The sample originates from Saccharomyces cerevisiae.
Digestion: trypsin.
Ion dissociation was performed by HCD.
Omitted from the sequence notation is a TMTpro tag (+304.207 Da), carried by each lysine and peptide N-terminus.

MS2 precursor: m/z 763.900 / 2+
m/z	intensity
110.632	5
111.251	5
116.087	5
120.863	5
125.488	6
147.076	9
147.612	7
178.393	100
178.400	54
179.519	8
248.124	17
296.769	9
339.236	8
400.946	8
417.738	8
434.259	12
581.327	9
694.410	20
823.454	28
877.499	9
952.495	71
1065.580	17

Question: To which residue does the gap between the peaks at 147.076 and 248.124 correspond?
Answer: The distance between the peaks is 101.048, which fits the residue mass of threonine (T), 101.048.

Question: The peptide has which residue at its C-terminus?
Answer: Q (glutamine).

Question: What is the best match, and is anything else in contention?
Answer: EFLEEIVDTQ (confidence 99%)

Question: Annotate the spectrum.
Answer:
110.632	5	?
111.251	5	?
116.087	5	?
120.863	5	?
125.488	6	?
147.076	9	y1
147.612	7	?
178.393	100	?
178.400	54	?
179.519	8	?
248.124	17	y2
296.769	9	?
339.236	8	?
400.946	8	?
417.738	8	?
434.259	12	b1
581.327	9	b2
694.410	20	b3
823.454	28	b4
877.499	9	?
952.495	71	b5
1065.580	17	b6

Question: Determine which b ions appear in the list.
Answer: b1, b2, b3, b4, b5 and b6.

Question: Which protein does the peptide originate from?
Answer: SAGA complex subunit SUS1 (SUS1, Q6WNK7), residues 87 to 96.

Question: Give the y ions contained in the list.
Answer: y1 and y2.